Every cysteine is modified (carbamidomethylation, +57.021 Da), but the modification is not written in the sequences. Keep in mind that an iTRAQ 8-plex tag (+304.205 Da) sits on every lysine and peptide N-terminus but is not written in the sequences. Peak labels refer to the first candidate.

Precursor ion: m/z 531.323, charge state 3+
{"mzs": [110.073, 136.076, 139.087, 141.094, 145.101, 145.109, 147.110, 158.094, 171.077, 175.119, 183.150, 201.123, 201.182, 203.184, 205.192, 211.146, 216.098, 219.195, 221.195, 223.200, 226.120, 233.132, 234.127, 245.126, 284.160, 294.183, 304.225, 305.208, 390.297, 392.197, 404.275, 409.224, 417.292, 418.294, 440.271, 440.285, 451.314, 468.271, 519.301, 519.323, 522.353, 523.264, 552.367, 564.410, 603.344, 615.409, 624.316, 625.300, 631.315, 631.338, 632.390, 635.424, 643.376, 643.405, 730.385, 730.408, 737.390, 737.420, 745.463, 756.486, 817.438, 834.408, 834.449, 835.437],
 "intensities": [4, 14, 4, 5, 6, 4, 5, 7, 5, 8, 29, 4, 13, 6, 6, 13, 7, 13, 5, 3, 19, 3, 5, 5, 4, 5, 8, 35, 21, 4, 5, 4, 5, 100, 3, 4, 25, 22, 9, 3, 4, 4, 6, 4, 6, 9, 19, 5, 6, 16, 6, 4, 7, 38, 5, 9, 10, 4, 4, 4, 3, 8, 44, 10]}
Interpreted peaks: y1+ +K (451.314), y2+ +L (564.410), b1+ +Y (468.271), b2+ +Y (631.338), b3+ +V (730.408), a1+ (440.285), a2+ (603.344), imm(Y) (136.076)
Suggested sequence: YYVLNALK
Match confidence: fairly confident, 90%
Runners-up: none
Bonds covered: 5 of 7
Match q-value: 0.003
Source protein: MPN domain-containing protein (PRPF8, A0ABI8AJX8)
Neutral mass: 1590.947 Da

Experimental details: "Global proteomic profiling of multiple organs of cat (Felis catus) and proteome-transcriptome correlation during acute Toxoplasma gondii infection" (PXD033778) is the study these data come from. Sampled organism(s): Felis catus. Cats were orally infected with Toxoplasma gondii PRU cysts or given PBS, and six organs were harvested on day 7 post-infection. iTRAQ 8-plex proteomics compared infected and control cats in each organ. Conditions of this sample: time: 7 days post-infection. Cleaved with trypsin. Instrument for these spectra: TripleTOF 5600.